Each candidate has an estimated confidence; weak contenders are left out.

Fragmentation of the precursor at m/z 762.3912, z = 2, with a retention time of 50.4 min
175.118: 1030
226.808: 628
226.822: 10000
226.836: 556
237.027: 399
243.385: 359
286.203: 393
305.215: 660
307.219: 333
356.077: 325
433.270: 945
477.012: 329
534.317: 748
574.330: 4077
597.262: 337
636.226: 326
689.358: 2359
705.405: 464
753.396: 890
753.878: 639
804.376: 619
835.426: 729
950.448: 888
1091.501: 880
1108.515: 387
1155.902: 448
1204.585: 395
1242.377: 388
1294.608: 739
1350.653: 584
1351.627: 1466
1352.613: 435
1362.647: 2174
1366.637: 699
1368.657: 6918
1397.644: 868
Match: [TMTpro]-QTWDDASQIR
Posterior probability: 99%
Modified residues: a TMTpro tag on the N-terminus
Formula: C59[13C]7H103N17[15N]2O22
Calculated mass: 1522.7701 Da
Matched intensity: 33%
Backbone bonds with an ion: 7 of 9
Source protein: Uncharacterized protein (Bd2922, Q6MJ61)
Organism: Bdellovibrio bacteriovorus
Observed mass: 1522.768 Da
Identified fragments: 574.330 y5 | 689.358 y6 | 175.118 y1 | 433.270 b1 | 753.396 precursor-H2O^2 | 950.448 b5 | 1091.501 y9 | 534.317 b2 | 835.426 b4 | 305.215 cleaved tag | 753.878 precursor-NH3^2 | 804.376 y7 | 1108.515 b7

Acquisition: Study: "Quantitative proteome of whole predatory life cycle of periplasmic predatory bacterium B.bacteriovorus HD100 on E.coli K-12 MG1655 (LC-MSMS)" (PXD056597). The sample analysed here came from Bdellovibrio bacteriovorus HD100. Sample details: strain: HD100 and K-12 MG1655; material: cell pellet; genotype: wild type; medium: Ca/HEPES buffer. Enzyme used for proteolysis: trypsin. The mass spectrometer used for acquisition was Orbitrap Fusion Lumos.